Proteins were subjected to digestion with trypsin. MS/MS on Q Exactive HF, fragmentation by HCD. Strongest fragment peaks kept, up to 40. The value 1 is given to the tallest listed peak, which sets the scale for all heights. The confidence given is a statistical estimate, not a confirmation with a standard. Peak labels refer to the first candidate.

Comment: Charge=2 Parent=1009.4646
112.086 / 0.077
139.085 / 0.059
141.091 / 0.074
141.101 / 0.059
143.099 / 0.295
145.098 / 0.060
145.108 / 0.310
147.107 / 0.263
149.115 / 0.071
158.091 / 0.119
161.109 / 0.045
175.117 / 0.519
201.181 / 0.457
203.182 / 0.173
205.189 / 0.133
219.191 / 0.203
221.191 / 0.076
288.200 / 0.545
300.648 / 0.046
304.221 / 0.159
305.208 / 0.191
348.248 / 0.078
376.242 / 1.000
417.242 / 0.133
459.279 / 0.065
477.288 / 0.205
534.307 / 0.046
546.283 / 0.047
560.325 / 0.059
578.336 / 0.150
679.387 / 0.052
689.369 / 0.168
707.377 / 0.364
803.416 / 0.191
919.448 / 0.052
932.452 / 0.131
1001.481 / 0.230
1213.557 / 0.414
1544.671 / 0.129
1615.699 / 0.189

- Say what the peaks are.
  376.242 [b1]; 288.200 [y2]; 175.117 [y1]; 1213.557 [y11-H3PO4]; 707.377 [b4]; 1001.481 [y9-H3PO4]; 477.288 [b2]; 305.208 [whole tag]; 803.416 [y7]; 689.369 [b4-H2O]; 578.336 [b3]; 417.242 [y3]; 932.452 [y8]; 1544.671 [y14-H3PO4]; 158.091 [y1-NH3]; 348.248 [a1]; 112.086 [imm(R-NH3)]; 459.279 [b2-H2O]; 560.325 [b3-H2O]; 679.387 [a4]; 919.448 [b6]; 546.283 [y4]

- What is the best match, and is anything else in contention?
  [iTRAQ8plex]-ATTEPDS[Phospho]EGSIEELR
Confidence in the match: secure

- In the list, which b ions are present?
  b1, b2, b3, b4 and b6.

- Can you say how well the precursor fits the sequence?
  The theoretical m/z is 1009.4671, which gives an error of -2.4 ppm.

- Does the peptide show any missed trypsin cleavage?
  No missed sites.

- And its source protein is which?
  AT13084p (Q6IDD3), residues 231 to 245; the same sequence is also encoded elsewhere (other genes: 1).